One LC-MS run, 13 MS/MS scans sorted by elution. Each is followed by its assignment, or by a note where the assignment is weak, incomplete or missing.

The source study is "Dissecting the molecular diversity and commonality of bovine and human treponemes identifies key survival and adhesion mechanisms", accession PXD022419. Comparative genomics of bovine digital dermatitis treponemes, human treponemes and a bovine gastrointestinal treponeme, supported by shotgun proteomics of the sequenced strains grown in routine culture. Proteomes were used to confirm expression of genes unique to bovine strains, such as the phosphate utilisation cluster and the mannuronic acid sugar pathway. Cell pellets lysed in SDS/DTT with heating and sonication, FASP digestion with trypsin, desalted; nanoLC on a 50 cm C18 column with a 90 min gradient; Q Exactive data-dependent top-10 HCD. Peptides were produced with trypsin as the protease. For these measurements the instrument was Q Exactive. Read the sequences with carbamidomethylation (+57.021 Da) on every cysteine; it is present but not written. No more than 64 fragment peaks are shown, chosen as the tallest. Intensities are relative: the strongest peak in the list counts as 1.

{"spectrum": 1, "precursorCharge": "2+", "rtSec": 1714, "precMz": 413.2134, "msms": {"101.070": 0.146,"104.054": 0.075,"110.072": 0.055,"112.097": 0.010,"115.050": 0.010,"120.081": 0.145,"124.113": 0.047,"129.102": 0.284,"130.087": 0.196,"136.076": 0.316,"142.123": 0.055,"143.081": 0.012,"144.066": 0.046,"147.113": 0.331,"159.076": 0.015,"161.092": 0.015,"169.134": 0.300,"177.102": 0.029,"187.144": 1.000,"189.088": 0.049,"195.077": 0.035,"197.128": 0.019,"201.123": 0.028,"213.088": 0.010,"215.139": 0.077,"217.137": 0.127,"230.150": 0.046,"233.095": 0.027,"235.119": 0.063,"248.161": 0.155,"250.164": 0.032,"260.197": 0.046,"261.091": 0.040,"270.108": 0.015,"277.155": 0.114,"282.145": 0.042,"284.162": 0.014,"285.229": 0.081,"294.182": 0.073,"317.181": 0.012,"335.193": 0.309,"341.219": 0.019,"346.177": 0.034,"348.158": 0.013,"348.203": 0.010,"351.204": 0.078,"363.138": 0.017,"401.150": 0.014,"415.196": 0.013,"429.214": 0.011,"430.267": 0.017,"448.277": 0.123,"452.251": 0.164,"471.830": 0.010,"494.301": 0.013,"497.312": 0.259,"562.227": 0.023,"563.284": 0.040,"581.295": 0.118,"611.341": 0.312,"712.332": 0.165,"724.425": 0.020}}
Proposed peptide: IMETGFK 0.99
Precursor mass error: +2.4 ppm
Protein match: Peptidase S9 prolyl oligopeptidase active sitedomain-containing protein (TPE_2272, S6A4T1)
Order taken from the database: none
What each peak is:
m/z 104.054: immonium M
m/z 120.081: immonium F
m/z 129.102: y1-H2O
m/z 130.087: y1-NH3
m/z 147.113: y1
m/z 217.137: a2
m/z 277.155: y2-NH3
m/z 282.145: y5-H2O^2
m/z 294.182: y2
m/z 346.177: a3
m/z 348.158: y6-NH3^2
m/z 351.204: y3
m/z 452.251: y4
m/z 563.284: y5-H2O
m/z 581.295: y5
m/z 712.332: y6
Likely also present: TLYLSTK, 2+, precursor 413.24. Ions: b2 215.139, y2 248.161, y3 335.193, y4 448.277, y5 611.341, y6 724.425

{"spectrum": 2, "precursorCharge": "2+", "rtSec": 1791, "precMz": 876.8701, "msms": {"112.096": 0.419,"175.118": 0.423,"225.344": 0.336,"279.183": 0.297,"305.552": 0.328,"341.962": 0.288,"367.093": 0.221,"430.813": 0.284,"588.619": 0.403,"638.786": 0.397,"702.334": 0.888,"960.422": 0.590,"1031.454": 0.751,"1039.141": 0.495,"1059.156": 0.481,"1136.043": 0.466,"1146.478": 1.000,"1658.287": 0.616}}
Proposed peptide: DSGSM(ox)IDASGNPVNGCR 0.90
Precursor mass error: +3.1 ppm
Protein match: Lipoprotein (TPE_0850, S6A389)
Order taken from the database: D1-I6, S9-N11, P12-C16
What each peak is:
m/z 175.118: y1
m/z 702.334: y6
m/z 960.422: y9
m/z 1031.454: y10
m/z 1146.478: y11

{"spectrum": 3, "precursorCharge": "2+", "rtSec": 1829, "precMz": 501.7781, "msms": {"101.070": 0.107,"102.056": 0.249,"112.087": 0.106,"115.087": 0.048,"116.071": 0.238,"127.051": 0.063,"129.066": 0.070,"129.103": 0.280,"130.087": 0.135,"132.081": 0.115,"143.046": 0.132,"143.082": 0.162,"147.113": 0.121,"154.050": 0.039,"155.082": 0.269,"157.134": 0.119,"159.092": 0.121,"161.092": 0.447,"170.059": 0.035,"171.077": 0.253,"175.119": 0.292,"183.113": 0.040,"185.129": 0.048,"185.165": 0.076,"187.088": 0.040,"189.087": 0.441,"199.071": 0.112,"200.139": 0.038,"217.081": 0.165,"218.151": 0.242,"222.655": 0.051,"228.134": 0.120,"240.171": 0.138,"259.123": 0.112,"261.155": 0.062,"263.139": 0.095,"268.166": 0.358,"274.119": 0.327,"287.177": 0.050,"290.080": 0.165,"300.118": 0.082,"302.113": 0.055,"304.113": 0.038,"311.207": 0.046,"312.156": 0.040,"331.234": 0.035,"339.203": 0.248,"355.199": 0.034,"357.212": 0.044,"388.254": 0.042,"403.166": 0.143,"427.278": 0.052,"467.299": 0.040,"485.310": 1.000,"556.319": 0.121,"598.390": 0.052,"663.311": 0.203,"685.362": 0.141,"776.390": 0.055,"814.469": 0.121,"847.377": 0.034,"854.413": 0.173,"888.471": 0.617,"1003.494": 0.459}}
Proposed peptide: TSESLPGIAK 0.99
Precursor mass error: +2.3 ppm
Protein match: Lipoprotein (TPE_2204, S6A1H5)
Order taken from the database: T1-S2, E3-S4
What each peak is:
m/z 102.056: immonium E
m/z 129.103: y1-H2O
m/z 130.087: y1-NH3
m/z 147.113: y1
m/z 161.092: a2
m/z 171.077: b2-H2O
m/z 189.087: b2
m/z 200.139: y2-H2O
m/z 218.151: y2
m/z 268.166: int. LPG
m/z 300.118: b3-H2O
m/z 304.113: int. SES
m/z 331.234: y3
m/z 339.203: int. PGIA
m/z 355.199: int. SLPG
m/z 388.254: y4
m/z 485.310: y5
m/z 598.390: y6
m/z 814.469: y8

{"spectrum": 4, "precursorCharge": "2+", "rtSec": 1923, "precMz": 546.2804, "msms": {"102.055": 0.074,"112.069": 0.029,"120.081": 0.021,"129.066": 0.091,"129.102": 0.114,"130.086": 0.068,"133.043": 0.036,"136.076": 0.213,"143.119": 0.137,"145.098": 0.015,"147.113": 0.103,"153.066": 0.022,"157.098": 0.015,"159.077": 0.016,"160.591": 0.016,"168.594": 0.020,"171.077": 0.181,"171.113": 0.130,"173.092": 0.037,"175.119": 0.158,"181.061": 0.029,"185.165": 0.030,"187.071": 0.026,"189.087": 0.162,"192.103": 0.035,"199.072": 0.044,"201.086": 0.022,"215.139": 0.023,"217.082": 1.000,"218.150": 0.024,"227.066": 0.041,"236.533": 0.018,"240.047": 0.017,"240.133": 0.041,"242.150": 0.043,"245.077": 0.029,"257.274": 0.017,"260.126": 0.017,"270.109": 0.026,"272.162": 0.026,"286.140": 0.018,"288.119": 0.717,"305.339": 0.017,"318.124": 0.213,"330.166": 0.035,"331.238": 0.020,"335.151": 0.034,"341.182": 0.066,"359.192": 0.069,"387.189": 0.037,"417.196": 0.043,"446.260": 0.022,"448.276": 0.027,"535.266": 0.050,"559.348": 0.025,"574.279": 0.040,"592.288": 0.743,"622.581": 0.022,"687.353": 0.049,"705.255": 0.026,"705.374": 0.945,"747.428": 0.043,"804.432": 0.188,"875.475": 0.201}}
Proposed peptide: TDAVLGTVCR 0.99
Precursor mass error: +2.0 ppm
Protein match: FAD:protein FMN transferase (TPE_2297, S6A4T9)
Order taken from the database: T1-D2, T7-V8
What each peak is:
m/z 133.043: immonium C(cam)
m/z 143.119: int. AV-CO
m/z 159.077: int. GT
m/z 171.113: int. AV
m/z 175.119: y1
m/z 187.071: int. DA
m/z 189.087: a2
m/z 199.072: b2-H2O
m/z 217.082: b2
m/z 260.126: a3
m/z 270.109: b3-H2O
m/z 272.162: int. LGT
m/z 286.140: int. DAV
m/z 288.119: b3
m/z 318.124: y2-NH3
m/z 335.151: y2
m/z 359.192: a4
m/z 387.189: b4
m/z 417.196: y3-NH3
m/z 535.266: y4
m/z 574.279: y5-H2O
m/z 592.288: y5
m/z 705.374: y6
m/z 875.475: y8

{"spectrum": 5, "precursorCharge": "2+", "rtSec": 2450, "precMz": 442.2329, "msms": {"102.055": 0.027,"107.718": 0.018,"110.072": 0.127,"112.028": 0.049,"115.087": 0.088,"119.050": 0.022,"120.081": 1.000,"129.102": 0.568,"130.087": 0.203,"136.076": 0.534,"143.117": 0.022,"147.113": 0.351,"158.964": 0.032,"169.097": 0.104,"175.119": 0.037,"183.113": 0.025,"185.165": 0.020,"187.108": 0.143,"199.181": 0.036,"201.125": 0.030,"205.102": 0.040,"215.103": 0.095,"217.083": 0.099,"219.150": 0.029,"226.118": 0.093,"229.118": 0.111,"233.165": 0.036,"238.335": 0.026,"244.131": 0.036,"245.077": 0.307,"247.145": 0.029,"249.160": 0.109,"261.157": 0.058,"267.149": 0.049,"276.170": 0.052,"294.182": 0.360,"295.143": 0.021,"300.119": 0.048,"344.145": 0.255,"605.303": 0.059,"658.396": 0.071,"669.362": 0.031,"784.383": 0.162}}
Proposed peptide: VDEVFFK 0.95
Precursor mass error: +2.9 ppm
Protein match: Selenocysteine-specific translation elongation factor (selB, S6A4Q6)
Order taken from the database: V4-F5
What each peak is:
m/z 102.055: immonium E
m/z 120.081: immonium F
m/z 129.102: y1-H2O
m/z 130.087: y1-NH3
m/z 147.113: y1
m/z 187.108: a2
m/z 201.125: int. EV-CO
m/z 215.103: b2
m/z 217.083: int. DE-CO
m/z 219.150: int. VF-CO
m/z 229.118: int. EV
m/z 245.077: int. DE
m/z 247.145: int. VF
m/z 267.149: int. FF-CO
m/z 276.170: y2-H2O
m/z 294.182: y2
m/z 295.143: int. FF
m/z 344.145: b3
m/z 669.362: y5
m/z 784.383: y6

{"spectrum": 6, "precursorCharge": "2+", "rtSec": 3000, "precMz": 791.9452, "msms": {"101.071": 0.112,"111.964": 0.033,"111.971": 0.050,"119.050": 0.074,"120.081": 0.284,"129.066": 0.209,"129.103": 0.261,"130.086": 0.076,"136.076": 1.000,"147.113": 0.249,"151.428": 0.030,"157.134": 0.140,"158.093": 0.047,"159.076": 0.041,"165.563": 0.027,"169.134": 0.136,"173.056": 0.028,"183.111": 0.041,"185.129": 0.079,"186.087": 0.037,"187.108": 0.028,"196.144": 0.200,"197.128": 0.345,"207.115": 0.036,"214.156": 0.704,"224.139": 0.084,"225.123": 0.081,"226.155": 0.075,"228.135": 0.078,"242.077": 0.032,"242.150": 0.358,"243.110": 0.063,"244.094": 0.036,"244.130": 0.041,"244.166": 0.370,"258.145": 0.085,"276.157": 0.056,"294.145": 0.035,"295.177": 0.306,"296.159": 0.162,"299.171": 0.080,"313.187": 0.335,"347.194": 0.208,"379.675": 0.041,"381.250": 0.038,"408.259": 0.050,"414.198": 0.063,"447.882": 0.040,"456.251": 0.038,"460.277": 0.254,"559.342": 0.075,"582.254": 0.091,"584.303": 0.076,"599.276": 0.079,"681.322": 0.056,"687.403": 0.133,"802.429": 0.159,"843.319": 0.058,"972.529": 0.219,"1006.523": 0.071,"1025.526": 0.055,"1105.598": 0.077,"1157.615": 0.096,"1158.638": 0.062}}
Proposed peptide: QIAINAGLDGAVIAEK 0.99
Precursor mass error: +2.0 ppm
Protein match: Chaperonin GroEL (groEL, S5ZQ70)
Order taken from the database: Q1-I2, N5-A6, G7-L8, G10-A11
What each peak is:
m/z 101.071: a1
m/z 129.066: int. AG
m/z 129.103: y1-H2O
m/z 130.086: y1-NH3
m/z 147.113: y1
m/z 157.134: int. IA-CO
m/z 158.093: int. NA-CO
m/z 173.056: int. DG
m/z 185.129: int. IA
m/z 186.087: int. NA
m/z 214.156: a2
m/z 224.139: b2-H2O
m/z 225.123: b2-NH3
m/z 228.135: int. IN
m/z 242.150: b2
m/z 243.110: int. NAG
m/z 244.094: int. DGA
m/z 258.145: y2-H2O
m/z 276.157: y2
m/z 295.177: b3-H2O
m/z 296.159: b3-NH3
m/z 299.171: int. AIN
m/z 313.187: b3
m/z 347.194: y3
m/z 408.259: b4-H2O
m/z 460.277: y4
m/z 559.342: y5
m/z 687.403: y7
m/z 802.429: y8
m/z 972.529: y10
m/z 1006.523: b11-H2O
m/z 1105.598: b12-H2O
m/z 1157.615: y12

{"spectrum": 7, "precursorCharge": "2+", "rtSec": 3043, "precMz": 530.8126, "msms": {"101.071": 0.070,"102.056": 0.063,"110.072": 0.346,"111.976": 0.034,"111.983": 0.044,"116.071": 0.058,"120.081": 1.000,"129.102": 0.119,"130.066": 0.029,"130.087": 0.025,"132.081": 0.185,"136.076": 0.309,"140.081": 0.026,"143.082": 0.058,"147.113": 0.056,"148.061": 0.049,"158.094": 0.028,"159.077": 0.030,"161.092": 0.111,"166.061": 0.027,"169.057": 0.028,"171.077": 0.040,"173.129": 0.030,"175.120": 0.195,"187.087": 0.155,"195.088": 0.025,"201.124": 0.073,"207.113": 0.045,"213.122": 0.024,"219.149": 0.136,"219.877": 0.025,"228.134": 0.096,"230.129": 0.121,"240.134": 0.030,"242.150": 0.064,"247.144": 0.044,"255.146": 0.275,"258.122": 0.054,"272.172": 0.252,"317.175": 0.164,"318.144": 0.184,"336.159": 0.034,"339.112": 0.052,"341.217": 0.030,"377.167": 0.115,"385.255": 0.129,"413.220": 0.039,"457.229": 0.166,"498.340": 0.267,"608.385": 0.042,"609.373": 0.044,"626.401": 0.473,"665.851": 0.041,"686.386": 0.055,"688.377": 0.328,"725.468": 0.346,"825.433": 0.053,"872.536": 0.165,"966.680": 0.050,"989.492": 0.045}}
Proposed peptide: TSFVQLIPR 0.99
Precursor mass error: +2.8 ppm
Order taken from the database: T1-S2
What each peak is:
m/z 101.071: immonium Q
m/z 120.081: immonium F
m/z 158.094: y1-NH3
m/z 161.092: a2
m/z 171.077: b2-H2O
m/z 175.120: y1
m/z 219.149: int. FV-CO
m/z 228.134: int. VQ
m/z 242.150: int. QL
m/z 247.144: int. FV
m/z 255.146: y2-NH3
m/z 272.172: y2
m/z 318.144: b3-H2O
m/z 336.159: b3
m/z 341.217: int. VQL
m/z 385.255: y3
m/z 498.340: y4
m/z 609.373: y5-NH3
m/z 626.401: y5
m/z 725.468: y6
m/z 872.536: y7

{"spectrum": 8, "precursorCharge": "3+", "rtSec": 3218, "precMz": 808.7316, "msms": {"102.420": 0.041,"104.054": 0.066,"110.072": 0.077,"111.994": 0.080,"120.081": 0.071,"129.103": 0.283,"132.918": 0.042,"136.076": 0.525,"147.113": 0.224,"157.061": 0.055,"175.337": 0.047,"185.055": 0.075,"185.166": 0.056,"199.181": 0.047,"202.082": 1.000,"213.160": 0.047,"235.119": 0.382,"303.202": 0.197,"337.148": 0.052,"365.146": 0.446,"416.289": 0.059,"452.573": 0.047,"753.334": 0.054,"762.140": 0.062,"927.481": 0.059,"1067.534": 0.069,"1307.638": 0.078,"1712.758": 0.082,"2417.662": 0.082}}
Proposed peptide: SNYIPHSAEETKEMLDYIGVK 0.90
Precursor mass error: +2.1 ppm
Protein match: Glycine dehydrogenase subunit 1 (gcvP1, S5ZVJ8)
Order taken from the database: S1-N2, I4-Y17, G19-V20
What each peak is:
m/z 104.054: immonium M
m/z 110.072: immonium H
m/z 129.103: y1-H2O
m/z 136.076: immonium Y
m/z 147.113: y1
m/z 185.055: b2-NH3
m/z 202.082: b2
m/z 235.119: int. PH
m/z 303.202: y3
m/z 337.148: a3
m/z 365.146: b3
m/z 416.289: y4

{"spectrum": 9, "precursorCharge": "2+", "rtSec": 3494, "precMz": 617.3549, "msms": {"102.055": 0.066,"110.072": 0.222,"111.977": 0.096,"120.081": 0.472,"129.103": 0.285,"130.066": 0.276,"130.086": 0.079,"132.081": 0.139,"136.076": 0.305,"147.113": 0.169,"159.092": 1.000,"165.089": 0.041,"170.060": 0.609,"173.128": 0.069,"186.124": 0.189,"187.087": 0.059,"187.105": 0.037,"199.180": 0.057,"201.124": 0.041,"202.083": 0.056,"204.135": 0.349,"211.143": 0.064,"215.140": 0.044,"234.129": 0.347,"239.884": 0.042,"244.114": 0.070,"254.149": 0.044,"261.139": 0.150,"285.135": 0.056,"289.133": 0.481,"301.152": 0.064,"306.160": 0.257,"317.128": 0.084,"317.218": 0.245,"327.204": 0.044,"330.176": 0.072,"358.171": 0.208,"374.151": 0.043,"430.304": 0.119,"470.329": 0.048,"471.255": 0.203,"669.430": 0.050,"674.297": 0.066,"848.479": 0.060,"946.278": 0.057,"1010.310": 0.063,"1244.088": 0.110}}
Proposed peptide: WFGSNVIIIGK 0.90
Precursor mass error: +2.8 ppm
Protein match: Amino acid ABC transporter amino acid-binding protein (TPE_0548, S6A815)
Order taken from the database: W1-I7
What each peak is:
m/z 120.081: immonium F
m/z 129.103: y1-H2O
m/z 130.086: y1-NH3
m/z 147.113: y1
m/z 159.092: immonium W
m/z 186.124: y2-H2O
m/z 187.105: y2-NH3
m/z 204.135: y2
m/z 301.152: int. SNV
m/z 306.160: a2
m/z 317.218: y3
m/z 327.204: int. NVI
m/z 358.171: int. GSNV
m/z 430.304: y4
m/z 674.297: b6-NH3

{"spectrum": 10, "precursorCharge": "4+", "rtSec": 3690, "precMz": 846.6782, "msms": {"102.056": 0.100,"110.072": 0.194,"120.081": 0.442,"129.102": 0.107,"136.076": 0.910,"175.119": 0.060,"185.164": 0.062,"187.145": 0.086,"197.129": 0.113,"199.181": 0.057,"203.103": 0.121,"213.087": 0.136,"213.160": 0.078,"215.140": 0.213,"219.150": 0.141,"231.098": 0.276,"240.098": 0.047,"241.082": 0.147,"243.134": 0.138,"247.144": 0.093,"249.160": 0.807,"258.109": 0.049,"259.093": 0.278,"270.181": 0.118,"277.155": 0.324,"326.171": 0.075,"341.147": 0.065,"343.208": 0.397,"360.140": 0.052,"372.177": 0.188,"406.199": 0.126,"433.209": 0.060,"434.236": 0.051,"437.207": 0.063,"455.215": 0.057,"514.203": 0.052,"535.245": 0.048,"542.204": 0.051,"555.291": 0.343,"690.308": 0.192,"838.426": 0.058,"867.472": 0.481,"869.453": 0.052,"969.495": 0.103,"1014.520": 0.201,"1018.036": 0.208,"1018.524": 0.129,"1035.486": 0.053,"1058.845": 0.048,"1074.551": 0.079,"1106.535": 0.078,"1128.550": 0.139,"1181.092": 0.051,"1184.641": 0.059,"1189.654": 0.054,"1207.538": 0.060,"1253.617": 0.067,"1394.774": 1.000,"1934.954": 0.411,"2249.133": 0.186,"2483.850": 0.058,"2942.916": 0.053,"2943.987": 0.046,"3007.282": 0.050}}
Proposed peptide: YLEELTEEQTLVMESGHPLGLFPSKPDAPR 0.90
Precursor mass error: +2.4 ppm
Protein match: Urocanate hydratase (hutU, S5ZXF6)
Order taken from the database: Y1-L2, L5-E7, E8-Q9, V12-H17, P18-L19, G20-L21, P23-K25, P26-D27, A28-P29
What each peak is:
m/z 102.056: immonium E
m/z 110.072: immonium H
m/z 120.081: immonium F
m/z 136.076: immonium Y
m/z 175.119: y1
m/z 185.164: int. LV-CO
m/z 187.145: int. LT-CO
m/z 197.129: int. LT-H2O
m/z 203.103: int. TE-CO
m/z 213.087: int. PD
m/z 213.160: int. LV
m/z 215.140: int. LT
m/z 231.098: int. TE
m/z 240.098: int. EQ-H2O
m/z 241.082: int. EE-H2O
m/z 243.134: int. LE
m/z 249.160: a2
m/z 258.109: int. EQ
m/z 259.093: int. EE
m/z 277.155: b2
m/z 343.208: y3
m/z 360.140: int. TEE
m/z 372.177: int. LEE
m/z 406.199: b3
m/z 434.236: y8^2
m/z 535.245: b4
m/z 555.291: y5
m/z 867.472: y8
m/z 1014.520: y9
m/z 1018.036: y19^2
m/z 1035.486: b18-NH3^2
m/z 1074.551: y20^2
m/z 1184.641: y11
m/z 1253.617: y23^2
m/z 1394.774: y13
m/z 2249.133: y21

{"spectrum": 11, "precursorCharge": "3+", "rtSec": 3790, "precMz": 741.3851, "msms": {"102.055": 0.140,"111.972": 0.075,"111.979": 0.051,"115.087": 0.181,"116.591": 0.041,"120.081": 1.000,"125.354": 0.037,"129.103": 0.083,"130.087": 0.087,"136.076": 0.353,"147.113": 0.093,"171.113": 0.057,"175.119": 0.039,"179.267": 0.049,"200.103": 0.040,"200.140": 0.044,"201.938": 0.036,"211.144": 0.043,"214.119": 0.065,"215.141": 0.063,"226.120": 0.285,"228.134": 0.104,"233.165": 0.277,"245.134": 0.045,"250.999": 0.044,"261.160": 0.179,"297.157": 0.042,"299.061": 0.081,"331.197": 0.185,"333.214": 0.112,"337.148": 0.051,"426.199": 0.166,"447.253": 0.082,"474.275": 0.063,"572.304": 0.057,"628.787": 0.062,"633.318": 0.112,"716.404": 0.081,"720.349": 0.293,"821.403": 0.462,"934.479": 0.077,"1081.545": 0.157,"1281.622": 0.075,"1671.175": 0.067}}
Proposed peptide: LFVNLEPQAEFLTSGENSVK 0.99
Precursor mass error: +3.1 ppm
Protein match: Alpha-2-macroglobulin domain-containing protein (TPE_2584, S6A540)
Order taken from the database: L1-F2, V3-N4, L5-E6, P7-Q8, A9-E10, G15-E16, S18-V19
What each peak is:
m/z 102.055: immonium E
m/z 120.081: immonium F
m/z 129.103: y1-H2O
m/z 130.087: y1-NH3
m/z 147.113: y1
m/z 200.103: int. QA
m/z 200.140: int. NL-CO
m/z 214.119: int. VN
m/z 215.141: int. LT
m/z 226.120: int. PQ
m/z 228.134: int. NL
m/z 233.165: a2
m/z 261.160: b2
m/z 297.157: int. PQA
m/z 333.214: y3
m/z 426.199: int. EPQA
m/z 447.253: y4
m/z 474.275: b4
m/z 633.318: y6
m/z 716.404: b6
m/z 720.349: y7
m/z 821.403: y8
m/z 934.479: y9
m/z 1081.545: y10
m/z 1281.622: y12

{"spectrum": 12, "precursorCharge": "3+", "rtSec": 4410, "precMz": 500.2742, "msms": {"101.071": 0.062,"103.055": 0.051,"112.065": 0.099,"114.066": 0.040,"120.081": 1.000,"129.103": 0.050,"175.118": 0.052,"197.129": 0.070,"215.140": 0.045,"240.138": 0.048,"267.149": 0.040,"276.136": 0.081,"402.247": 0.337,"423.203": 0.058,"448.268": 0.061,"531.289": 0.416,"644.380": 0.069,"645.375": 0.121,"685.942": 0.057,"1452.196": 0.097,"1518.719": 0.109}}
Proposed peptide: ITAFFQFLEGVAR 0.90
Precursor mass error: +1.8 ppm
Protein match: Methyl-accepting chemotaxis protein (TPE_1979, S6A117)
Order taken from the database: I1-T2, A3-F7, G10-A12
What each peak is:
m/z 101.071: immonium Q
m/z 120.081: immonium F
m/z 175.118: y1
m/z 197.129: b2-H2O
m/z 215.140: b2
m/z 276.136: int. FQ
m/z 402.247: y4
m/z 423.203: int. FFQ
m/z 531.289: y5
m/z 644.380: y6

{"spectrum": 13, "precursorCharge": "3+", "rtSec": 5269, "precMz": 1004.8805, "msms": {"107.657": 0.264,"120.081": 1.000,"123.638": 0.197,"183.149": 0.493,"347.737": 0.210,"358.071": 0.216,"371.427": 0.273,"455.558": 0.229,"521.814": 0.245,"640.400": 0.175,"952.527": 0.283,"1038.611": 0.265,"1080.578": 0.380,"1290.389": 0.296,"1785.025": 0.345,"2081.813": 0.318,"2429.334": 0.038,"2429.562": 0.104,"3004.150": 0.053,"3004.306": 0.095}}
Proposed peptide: LSVNILDSELISPIFQYQSTVEYLIK 0.60
What each peak is:
m/z 120.081: immonium F
m/z 640.400: b6
m/z 952.527: y8
m/z 1080.578: y9